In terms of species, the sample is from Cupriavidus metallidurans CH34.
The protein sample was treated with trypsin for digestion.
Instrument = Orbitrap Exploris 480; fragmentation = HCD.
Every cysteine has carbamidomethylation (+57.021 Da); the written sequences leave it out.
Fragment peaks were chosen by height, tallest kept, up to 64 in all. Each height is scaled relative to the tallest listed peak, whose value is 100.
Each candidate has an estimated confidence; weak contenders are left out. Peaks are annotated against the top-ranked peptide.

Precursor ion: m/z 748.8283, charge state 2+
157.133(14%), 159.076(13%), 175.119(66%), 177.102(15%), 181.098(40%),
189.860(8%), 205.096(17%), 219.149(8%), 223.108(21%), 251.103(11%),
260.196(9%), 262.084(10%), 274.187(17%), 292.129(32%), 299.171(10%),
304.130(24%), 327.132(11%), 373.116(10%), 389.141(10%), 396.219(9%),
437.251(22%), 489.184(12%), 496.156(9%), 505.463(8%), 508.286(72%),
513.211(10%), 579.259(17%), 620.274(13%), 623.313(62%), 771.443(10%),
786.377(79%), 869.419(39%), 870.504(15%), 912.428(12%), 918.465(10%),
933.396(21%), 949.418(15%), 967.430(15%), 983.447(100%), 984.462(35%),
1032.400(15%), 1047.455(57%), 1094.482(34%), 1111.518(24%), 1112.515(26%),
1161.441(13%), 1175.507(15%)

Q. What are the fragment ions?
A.
175.119: y1
274.187: y2
437.251: y3
508.286: y4
623.313: y5
786.377: y6
1047.455: y8
1175.507: y9
159.076: b2
869.419: y7-CH4SO
1111.518: y9-CH4SO
579.259: y9-H2O++
304.130: b3-H2O
223.108: int(SY-CO)
251.103: int(SY)
262.084: int(NM(+15.99))
292.129: int(YQ)
1112.515: y9-CH4SO 13C

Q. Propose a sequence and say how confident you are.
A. ASYQNM(+15.99)YDAYVR - very strong, 99%